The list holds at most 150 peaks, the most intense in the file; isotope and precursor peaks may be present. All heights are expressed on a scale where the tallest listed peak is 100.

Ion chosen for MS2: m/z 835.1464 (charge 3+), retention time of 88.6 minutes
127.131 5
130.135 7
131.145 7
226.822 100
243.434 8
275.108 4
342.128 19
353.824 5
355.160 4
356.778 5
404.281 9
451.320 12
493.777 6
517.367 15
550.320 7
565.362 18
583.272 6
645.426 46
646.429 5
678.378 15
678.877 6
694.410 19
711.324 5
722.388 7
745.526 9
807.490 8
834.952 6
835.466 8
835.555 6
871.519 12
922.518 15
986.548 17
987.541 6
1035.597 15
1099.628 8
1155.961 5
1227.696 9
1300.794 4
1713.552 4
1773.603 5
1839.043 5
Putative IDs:
1. (tmtpro)-VIQPEDLQQILDLENK(tmtpro)	99%
Modifications: a TMTpro tag on the N-terminus and a TMTpro tag on K16
Monoisotopic mass: 2502.4190 Da
Error: -0.7 ppm
Explained intensity: 53%
Bond coverage: 13 of 15
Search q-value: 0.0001
From protein: N-acetyltransferase domain-containing protein (Bd0206, Q6MR88)
Position in protein: 7-22
Organism: Bdellovibrio bacteriovorus
Measured neutral mass: 2502.417 Da
Residues the ladder does not order: P4-E5, Q9-I10
Peaks accounted for: tag reporter (127.131), tag reporter (130.135), tag reporter (131.145), int PED (342.128), int QPE (355.160), b1 (404.281), y1 (451.320), b2 (517.367), y2 (565.362), int PEDLQ (583.272), b3 (645.426), b3 M+1 (646.429), y3 (694.410), y4 (807.490), b5 (871.519), y5 (922.518), b6 (986.548), y6 (1035.597), b7 (1099.628), b8 (1227.696)

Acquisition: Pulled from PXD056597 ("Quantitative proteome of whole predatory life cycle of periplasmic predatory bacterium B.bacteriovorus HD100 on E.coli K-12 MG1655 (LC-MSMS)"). The biological material was derived from Bdellovibrio bacteriovorus HD100. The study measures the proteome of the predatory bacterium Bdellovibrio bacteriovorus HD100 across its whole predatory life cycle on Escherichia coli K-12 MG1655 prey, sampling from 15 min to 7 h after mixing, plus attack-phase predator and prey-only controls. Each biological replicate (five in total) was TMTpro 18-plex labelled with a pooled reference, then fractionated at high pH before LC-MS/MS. Conditions of this sample: strain: HD100 and K-12 MG1655; material: cell pellet; genotype: wild type; medium: Ca/HEPES buffer. Proteins were proteolysed with trypsin. Instrument for these spectra: Orbitrap Fusion Lumos.